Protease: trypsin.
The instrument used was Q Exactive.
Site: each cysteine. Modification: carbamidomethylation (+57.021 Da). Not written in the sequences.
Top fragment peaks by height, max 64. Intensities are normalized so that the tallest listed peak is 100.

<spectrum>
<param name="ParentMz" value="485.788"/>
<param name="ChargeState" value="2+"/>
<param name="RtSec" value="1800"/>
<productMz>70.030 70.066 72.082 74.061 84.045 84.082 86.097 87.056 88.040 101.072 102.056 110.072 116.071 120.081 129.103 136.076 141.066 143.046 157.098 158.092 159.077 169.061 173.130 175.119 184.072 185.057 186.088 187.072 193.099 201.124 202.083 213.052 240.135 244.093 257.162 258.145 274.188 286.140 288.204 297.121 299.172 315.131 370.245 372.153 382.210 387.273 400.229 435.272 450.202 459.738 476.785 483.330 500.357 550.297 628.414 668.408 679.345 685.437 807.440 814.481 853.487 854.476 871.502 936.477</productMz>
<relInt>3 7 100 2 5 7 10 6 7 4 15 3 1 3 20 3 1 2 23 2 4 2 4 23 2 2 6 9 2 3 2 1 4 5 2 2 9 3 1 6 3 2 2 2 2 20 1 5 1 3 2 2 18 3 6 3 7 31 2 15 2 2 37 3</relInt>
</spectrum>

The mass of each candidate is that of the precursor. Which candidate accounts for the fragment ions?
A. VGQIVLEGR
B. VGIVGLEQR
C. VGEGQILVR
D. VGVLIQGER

C
Ion types: b and y; matched: 4 for A, 5 for B, 10 for C and 4 for D.

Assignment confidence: 99%
Fragment assignments:
m/z 72.082: imm(V)
m/z 84.045: imm(E-H2O)
m/z 86.097: imm(L/I)
m/z 101.072: imm(Q)
m/z 102.056: imm(E)
m/z 129.103: a2
m/z 157.098: b2
m/z 158.092: y1-NH3
m/z 159.077: internal GE-CO
m/z 169.061: internal GE-H2O
m/z 175.119: y1
m/z 186.088: internal GQ
m/z 187.072: internal GE
m/z 244.093: internal GEG
m/z 257.162: y2-NH3
m/z 258.145: a3
m/z 274.188: y2
m/z 286.140: b3
m/z 297.121: internal EGQ-H2O
m/z 299.172: internal GQI
m/z 315.131: internal EGQ
m/z 370.245: y3-NH3
m/z 372.153: internal GEGQ
m/z 387.273: y3
m/z 476.785: p-H2O++
m/z 483.330: y4-NH3
m/z 500.357: y4
m/z 628.414: y5
m/z 668.408: y6-NH3
m/z 685.437: y6
m/z 814.481: y7
m/z 853.487: y8-H2O
m/z 854.476: y8-NH3
m/z 871.502: y8
Probable second peptide in the scan: NDSTVEKEDFLR, charge 3, m/z 484.90; its peaks: y2 288.204, y3 435.272, y4 550.297, y5 679.345, y6 807.440, y7 936.477